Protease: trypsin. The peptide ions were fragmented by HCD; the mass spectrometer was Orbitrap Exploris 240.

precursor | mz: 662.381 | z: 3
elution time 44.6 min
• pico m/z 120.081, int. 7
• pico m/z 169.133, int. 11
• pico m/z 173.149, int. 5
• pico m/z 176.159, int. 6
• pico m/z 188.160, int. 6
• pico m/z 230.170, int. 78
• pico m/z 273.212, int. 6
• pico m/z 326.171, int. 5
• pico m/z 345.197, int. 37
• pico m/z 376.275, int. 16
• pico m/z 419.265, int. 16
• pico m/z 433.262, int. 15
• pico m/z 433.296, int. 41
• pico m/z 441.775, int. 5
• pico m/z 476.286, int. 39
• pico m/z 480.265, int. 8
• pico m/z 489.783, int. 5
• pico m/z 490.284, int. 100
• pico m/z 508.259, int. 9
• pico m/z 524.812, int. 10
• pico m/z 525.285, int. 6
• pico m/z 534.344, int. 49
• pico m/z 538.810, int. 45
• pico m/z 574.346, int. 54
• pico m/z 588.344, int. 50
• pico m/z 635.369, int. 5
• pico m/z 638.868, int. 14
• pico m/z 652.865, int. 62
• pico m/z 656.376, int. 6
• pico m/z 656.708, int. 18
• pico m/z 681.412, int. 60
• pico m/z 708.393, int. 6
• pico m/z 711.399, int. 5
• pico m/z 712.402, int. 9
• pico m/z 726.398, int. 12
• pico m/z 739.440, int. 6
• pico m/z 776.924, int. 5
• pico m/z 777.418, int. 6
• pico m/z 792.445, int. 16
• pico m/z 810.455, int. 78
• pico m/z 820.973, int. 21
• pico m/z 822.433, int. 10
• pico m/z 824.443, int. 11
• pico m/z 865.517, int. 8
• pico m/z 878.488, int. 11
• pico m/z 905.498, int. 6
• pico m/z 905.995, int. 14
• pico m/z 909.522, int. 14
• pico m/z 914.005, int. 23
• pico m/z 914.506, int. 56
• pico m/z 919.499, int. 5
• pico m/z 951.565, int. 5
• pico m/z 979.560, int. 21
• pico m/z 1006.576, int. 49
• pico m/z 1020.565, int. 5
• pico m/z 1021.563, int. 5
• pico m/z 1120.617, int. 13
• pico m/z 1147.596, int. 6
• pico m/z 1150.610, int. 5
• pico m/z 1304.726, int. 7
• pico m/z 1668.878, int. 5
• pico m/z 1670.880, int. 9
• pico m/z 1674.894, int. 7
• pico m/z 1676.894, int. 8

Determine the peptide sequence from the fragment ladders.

The precursor has m/z 662.381 and charge 3+, which gives a neutral mass of 1984.121 Da.

Stepping through the y ions from the C-terminus, beginning from water plus a proton (19.018):
y1 376.275: +357.257 = K(+229.16)
y2 433.296: +57.021 = G
y3 534.344: +101.048 = T
y4 681.412: +147.068 = F
y5 810.455: +129.043 = E
y6 909.522: +99.067 = V
y7 1006.576: +97.054 = P
y8 1120.617: +114.041 = N
How far from the last y ion to MH+? 864.51 = unidentified residues

Here is the b series, read from the N-terminus and starting from a proton (1.007):
b1 345.197: +344.190 = D with the terminal +229.16
b2 508.259: +163.062 = Y
b3 865.517: +357.258 = K(+229.16)
b4 979.560: +114.043 = N
b? 1304.726: +325.166 = unidentified residues

The matched peptide is [TMT6plex]-DYK[TMT6plex]NPVEFTGK[TMT6plex], calculated mass 1984.124 Da.

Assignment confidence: firm
Explained peaks: b4²⁺ at 490.284, y5 at 810.455, whole tag at 230.170, b7²⁺ at 652.865, y4 at 681.412, b6²⁺ at 588.344, y7 at 1006.576, y3 at 534.344, b5²⁺ at 538.810, y2 at 433.296, b1 at 345.197, b4 at 979.560, y10²⁺ at 820.973, precursor-NH3³⁺ at 656.708, y1 at 376.275, y5-H2O at 792.445, b3²⁺ at 433.262, y6 at 909.522, y8 at 1120.617, b8²⁺ at 726.398, b2 at 508.259, b3 at 865.517, a2 at 480.265, imm F at 120.081, b7 at 1304.726, precursor-H2O³⁺ at 656.376, y9²⁺ at 739.440, b9²⁺ at 776.924, a4 at 951.565, internal PVE at 326.171, internal YK[TMT6plex]N at 635.369